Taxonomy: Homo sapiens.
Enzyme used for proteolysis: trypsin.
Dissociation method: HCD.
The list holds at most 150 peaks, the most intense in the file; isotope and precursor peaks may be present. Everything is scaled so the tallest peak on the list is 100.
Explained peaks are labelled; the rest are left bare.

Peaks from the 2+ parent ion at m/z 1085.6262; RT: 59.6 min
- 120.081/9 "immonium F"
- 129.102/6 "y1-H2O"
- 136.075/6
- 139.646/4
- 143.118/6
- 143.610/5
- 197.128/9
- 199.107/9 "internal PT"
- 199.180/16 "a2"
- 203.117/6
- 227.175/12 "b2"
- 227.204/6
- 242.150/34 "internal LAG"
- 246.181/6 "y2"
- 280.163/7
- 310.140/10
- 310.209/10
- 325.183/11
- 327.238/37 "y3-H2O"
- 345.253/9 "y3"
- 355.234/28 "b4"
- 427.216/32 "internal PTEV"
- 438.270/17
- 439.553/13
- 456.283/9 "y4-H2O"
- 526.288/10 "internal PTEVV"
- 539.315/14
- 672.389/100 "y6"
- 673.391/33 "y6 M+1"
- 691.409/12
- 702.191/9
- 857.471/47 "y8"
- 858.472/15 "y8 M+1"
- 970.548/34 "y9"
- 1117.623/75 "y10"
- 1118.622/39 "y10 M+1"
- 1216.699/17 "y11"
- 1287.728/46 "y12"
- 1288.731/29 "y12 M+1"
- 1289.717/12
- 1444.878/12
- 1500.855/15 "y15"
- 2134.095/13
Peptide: ILAGLTTGGVAVFIGQPTEVVK, 0.98
Molecular formula: C100H168N24O29
Precursor mass error: -1.4 ppm
Bond coverage: 11 of 21
Source protein: Mitochondrial brown fat uncoupling protein 1 (UCP1, P25874)
Location: 117-138